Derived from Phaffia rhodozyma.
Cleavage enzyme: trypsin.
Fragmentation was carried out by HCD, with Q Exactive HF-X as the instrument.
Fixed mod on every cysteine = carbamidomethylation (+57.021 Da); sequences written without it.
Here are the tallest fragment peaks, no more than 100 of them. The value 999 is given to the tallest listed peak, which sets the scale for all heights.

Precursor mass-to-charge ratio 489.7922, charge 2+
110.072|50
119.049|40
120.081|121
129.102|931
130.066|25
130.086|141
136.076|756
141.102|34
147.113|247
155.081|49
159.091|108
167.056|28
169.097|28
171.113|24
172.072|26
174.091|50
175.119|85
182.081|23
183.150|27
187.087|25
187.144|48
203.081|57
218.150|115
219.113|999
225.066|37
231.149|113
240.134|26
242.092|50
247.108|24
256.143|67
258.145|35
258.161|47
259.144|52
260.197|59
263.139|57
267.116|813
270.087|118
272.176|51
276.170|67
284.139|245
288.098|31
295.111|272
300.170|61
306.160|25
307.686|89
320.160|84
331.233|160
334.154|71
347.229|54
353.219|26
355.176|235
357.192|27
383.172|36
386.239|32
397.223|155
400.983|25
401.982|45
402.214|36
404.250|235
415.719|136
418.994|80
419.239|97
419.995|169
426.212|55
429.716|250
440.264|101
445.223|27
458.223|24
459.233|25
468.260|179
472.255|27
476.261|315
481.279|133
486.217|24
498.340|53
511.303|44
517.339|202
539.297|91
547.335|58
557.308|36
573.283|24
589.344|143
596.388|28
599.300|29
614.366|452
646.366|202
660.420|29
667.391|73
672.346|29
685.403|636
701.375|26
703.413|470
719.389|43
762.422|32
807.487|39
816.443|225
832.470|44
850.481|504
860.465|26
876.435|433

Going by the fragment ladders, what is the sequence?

The precursor ion (m/z 489.7922, charge 2+) has a neutral mass of 977.570 Da.

Reading from the C-terminal end, the y series starts at water plus a proton (19.018):
y1 147.113: +128.095 = K
y2 260.197: +113.084 = L/I
y3 347.229: +87.032 = S
y4 404.250: +57.021 = G
y5 517.339: +113.089 = L/I
y6 703.413: +186.074 = W
y7 850.481: +147.068 = F
Step from the final y ion to the whole peptide (MH+): 128.10 = K

b series, N-terminal residue first, counted from a proton (1.007):
b2 276.170: +275.163 = a mass that would fit F + K
b? 719.389: +443.219 = an unassigned stretch
b? 832.470: +113.081 = L/I
Taking water and the last b ion from MH+ leaves 128.10 = K

The matching peptide is KFWLGSLK; 977.570 Da is its calculated mass. Caveat: nothing in these steps tells L from I.

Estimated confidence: near certain
Assignments: 120.08 -> immonium F | 129.10 -> y1-H2O | 130.09 -> y1-NH3 | 147.11 -> y1 | 159.09 -> immonium W | 240.13 -> internal-LGS-H2O | 258.15 -> internal-LGS | 258.16 -> b2-H2O | 259.14 -> b2-NH3 | 260.20 -> y2 | 276.17 -> b2 | 347.23 -> y3 | 357.19 -> internal-WLG | 386.24 -> y4-H2O | 404.25 -> y4 | 445.22 -> b3-NH3 | 481.28 -> precursor-NH3(2+) | 517.34 -> y5 | 685.40 -> y6-H2O | 701.38 -> b6-H2O | 703.41 -> y6 | 719.39 -> b6 | 832.47 -> b7 | 850.48 -> y7